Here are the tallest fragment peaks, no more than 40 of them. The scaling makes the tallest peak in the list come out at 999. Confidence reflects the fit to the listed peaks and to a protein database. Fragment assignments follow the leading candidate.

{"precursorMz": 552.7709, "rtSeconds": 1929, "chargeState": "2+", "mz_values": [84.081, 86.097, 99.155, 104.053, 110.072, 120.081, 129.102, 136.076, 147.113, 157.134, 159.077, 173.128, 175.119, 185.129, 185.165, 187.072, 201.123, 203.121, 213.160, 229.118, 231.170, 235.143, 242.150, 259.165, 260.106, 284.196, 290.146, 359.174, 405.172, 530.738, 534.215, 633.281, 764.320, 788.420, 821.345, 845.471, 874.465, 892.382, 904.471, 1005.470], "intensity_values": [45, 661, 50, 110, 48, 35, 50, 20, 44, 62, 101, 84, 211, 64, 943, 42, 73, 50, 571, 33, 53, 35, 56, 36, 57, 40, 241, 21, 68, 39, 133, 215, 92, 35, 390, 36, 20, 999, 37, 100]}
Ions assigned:
86.097: imm. L/I
104.053: imm. M
157.134: int. LA-CO
175.119: y1
185.129: int. LA
185.165: a2
201.123: int. VE-CO
213.160: b2
229.118: int. VE
242.150: int. LAG
260.106: int. AGM
284.196: b3
290.146: y2
359.174: int. AGMV
405.172: y3
534.215: y4
633.281: y5
764.320: y6
821.345: y7
892.382: y8
1005.470: y9
Top candidate: VLAGMVEDDR 99%
PTMs: none; Formula: C45H77N13O17S; Calculated monoisotopic mass: 1103.5281 Da; Cleavages seen: 9 of 9; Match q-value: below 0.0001; Organism: Paracoccus denitrificans; Residues the ladder does not order: none

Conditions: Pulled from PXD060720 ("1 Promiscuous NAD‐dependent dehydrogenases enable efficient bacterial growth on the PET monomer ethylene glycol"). The sample originates from Paracoccus denitrificans SD1. Recorded for this sample: material: cells. The sample was digested using trypsin. Instrument and fragmentation method: Orbitrap Exploris 480, HCD.